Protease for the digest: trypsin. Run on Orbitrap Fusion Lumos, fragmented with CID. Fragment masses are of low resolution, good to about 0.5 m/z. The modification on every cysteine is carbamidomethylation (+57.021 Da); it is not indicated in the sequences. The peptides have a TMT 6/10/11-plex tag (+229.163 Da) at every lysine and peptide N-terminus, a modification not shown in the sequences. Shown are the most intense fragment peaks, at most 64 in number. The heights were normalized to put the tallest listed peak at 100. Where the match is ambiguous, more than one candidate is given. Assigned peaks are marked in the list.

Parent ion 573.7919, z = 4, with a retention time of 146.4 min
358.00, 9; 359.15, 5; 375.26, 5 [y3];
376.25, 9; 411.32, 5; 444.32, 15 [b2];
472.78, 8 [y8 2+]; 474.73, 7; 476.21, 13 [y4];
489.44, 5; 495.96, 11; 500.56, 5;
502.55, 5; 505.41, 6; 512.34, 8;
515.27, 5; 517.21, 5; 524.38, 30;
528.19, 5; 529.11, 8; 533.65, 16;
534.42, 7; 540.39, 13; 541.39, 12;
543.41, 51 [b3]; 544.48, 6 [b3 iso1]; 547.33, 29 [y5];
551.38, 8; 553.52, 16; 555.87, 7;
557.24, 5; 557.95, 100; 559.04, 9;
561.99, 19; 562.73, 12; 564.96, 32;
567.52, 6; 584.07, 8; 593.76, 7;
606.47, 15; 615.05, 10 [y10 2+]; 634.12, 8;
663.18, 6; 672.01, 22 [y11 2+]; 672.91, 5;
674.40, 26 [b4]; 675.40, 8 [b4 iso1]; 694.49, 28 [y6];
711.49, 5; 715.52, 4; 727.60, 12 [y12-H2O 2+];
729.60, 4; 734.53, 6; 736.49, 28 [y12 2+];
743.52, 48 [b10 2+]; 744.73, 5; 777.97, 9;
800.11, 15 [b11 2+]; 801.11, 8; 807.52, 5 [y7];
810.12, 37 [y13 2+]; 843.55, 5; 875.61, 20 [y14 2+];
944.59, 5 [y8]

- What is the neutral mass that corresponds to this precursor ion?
  The calculation (m/z − 1.00728) × 4 returns 2291.138 Da.

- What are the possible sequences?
  1. DVVMM[Oxidation]ENFHHIFATLSR: fairly high, 90%
2. DVVM[Oxidation]MENFHHIFATLSR: very low, 5%

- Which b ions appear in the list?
  b2, b3, b4, b10 and b11.

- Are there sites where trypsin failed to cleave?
  Missed cleavages: none.

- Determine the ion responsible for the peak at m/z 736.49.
  mz=736.49; ion=y12 2+; description=the last 12 residues (ENFHHIFATLSR), charge 2+